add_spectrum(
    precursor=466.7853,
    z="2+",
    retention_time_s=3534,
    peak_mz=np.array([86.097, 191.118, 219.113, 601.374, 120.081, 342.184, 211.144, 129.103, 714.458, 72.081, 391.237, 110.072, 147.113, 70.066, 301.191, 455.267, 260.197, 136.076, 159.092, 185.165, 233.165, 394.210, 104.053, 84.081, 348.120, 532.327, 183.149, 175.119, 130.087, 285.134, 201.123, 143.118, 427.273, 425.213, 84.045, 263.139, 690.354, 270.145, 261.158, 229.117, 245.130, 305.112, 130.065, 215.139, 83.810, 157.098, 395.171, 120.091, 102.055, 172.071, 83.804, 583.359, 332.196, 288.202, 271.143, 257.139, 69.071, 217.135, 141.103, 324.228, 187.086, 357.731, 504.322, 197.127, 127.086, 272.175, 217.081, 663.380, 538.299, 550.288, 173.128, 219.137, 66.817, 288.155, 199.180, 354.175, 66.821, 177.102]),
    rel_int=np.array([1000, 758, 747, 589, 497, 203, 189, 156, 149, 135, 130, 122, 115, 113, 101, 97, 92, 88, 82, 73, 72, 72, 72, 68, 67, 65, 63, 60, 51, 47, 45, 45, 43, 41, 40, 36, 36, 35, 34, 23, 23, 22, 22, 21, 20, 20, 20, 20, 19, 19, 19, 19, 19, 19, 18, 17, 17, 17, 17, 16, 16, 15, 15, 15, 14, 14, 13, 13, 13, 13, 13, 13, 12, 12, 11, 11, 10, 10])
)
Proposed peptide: AFIPLMLK (very high)
Chemical formula: C46H77N9O9S
Intensity explained: 76%
Observed mass: 931.556 Da
Residues the ladder does not order: A1-F2
Fragment ions:
m/z 70.066: immonium P
m/z 84.081: immonium K-17
m/z 86.097: immonium L/I
m/z 104.053: immonium M
m/z 120.081: immonium F
m/z 129.103: y1-18
m/z 130.087: y1-17
m/z 147.113: y1
m/z 183.149: internal IP-28
m/z 191.118: a2
m/z 211.144: internal IP
m/z 217.135: internal LM-28
m/z 219.113: b2
m/z 233.165: internal FI-28
m/z 245.130: internal LM
m/z 260.197: y2
m/z 261.158: internal FI
m/z 301.191: y5^2
m/z 324.228: internal IPL
m/z 332.196: b3
m/z 342.184: internal PLM
m/z 357.731: y6^2
m/z 391.237: y3
m/z 455.267: internal IPLM
m/z 504.322: y4
m/z 601.374: y5
m/z 714.458: y6

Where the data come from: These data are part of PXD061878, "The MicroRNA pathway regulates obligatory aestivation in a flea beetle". Material from Psylliodes chrysocephalus was analysed. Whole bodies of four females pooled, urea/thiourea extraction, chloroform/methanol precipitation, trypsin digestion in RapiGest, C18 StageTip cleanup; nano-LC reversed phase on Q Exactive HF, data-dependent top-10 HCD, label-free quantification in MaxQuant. Recorded for this sample: material: whole body, adult females (pool of 4). The digest was prepared with trypsin. Fragmentation mode: HCD.